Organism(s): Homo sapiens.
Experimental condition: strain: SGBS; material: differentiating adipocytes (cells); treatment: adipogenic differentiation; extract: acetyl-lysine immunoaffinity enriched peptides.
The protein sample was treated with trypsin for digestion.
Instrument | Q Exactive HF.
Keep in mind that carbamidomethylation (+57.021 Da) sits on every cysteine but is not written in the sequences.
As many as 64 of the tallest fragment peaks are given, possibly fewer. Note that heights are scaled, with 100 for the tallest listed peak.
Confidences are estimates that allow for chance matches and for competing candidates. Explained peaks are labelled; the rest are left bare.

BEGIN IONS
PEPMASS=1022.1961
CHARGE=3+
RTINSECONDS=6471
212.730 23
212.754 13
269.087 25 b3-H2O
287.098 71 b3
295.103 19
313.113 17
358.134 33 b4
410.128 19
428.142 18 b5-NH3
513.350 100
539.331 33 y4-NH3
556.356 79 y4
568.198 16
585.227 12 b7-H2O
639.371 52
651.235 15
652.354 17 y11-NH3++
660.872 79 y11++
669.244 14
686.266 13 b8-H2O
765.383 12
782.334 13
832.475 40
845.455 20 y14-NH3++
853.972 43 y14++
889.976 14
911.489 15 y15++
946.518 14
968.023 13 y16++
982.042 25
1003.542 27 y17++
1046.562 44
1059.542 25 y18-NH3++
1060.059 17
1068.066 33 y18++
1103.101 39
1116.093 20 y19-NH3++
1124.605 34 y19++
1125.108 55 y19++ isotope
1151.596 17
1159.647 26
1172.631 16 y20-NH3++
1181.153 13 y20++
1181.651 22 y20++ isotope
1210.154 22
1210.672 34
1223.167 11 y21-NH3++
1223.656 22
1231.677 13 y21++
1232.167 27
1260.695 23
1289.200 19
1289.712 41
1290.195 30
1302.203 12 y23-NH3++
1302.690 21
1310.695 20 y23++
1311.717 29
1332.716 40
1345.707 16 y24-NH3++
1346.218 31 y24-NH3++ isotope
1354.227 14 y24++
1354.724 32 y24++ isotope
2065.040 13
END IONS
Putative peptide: DGNASGTTLLEALDCILPPTRPTDK[Carbamyl]PLR [25%]; else something else [75%]